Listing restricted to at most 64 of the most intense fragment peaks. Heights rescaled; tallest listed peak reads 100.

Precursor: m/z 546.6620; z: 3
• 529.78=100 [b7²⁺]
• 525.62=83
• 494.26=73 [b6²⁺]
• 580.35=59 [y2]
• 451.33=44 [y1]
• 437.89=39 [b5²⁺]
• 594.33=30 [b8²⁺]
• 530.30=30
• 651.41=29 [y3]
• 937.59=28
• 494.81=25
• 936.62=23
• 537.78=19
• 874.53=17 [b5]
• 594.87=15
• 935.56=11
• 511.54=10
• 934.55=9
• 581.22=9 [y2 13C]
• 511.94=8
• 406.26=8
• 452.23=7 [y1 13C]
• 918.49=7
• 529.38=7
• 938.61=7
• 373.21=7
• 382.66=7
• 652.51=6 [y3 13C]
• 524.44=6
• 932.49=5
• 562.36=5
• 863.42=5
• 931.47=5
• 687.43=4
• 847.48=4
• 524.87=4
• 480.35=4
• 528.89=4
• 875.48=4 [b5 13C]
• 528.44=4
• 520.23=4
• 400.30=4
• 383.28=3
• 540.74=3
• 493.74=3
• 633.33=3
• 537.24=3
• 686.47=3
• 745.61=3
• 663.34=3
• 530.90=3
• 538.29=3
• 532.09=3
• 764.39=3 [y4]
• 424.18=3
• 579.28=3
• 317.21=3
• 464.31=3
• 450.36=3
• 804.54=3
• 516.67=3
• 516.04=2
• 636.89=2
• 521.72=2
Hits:
1) [+304.2071]-AQQIEIAEK[+304.2071], 0.99
PTMs: a TMTpro tag on the N-terminus and a TMTpro tag on K9
Molecular formula: C60[13C]14H126N14[15N]4O22
Theoretical neutral mass: 1636.9645 Da
Precursor error: -0.2 ppm
Share of listed intensity explained: 50%
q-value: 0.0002
Residues whose order the peaks leave open: A1-E5

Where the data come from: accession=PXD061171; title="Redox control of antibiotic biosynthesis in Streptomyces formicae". Organism(s): Streptomyces formicae. Recorded for this sample: material: whole-cell biomass; medium: SFM agar; time: 5 days growth. The digestion used trypsin. The spectra come from Orbitrap Eclipse, and fragmentation was by CID. Fragment tolerance: 0.5 m/z.